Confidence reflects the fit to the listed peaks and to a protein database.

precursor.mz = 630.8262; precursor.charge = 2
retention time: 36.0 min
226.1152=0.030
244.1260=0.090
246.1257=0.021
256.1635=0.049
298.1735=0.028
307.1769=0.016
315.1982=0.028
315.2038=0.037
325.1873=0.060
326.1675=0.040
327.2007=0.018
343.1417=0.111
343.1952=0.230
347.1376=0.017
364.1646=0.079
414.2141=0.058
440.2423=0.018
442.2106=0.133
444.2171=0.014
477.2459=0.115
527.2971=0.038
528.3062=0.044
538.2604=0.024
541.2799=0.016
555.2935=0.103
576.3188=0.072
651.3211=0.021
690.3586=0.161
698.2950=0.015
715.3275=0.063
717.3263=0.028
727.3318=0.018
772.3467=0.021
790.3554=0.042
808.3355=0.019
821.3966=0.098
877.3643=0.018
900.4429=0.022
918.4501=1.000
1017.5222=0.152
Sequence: DKVPMNVLC[+57.0215]GK
Est. probability: 99%
Modifications: carbamidomethylation on C9; Intensity explained: 83%; Cleavages seen: 7 of 10; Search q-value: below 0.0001; Observed mass: 1259.638 Da; Order not shown by the fragments: D1-K2, C9-K11
Peak labels: 226.1152 b2-H2O+; 244.1260 b2+; 315.2038 a3+; 325.1873 b3-H2O+; 326.1675 b3-NH3+; 327.2007 int(NVL); 343.1417 int(PMN); 343.1952 b3+; 347.1376 y3-NH3+; 364.1646 y3+; 440.2423 b4+; 442.2106 int(VPMN); 477.2459 y4+; 555.2935 int(PMNVL); 576.3188 y5+; 690.3586 y6+; 715.3275 int(PMNVLC[+57.0215]); 821.3966 y7+; 918.4501 y8+; 1017.5222 y9+

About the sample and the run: The study characterises the proteome of rainbow trout coelomic fluid and looks for proteins that explain why salmonid eggs stay viable after ovulation. Coelomic fluid from three salmonid species was compared with ovarian fluid from non-salmonid fishes. Rainbow trout coelomic fluid was also fractionated by gel filtration and anion exchange, and the fractions that preserved egg viability were analysed. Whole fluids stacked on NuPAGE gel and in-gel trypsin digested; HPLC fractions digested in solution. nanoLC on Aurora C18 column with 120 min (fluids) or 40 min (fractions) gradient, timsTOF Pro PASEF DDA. Proteins were subjected to digestion with trypsin. Spectra were acquired on timsTOF Pro.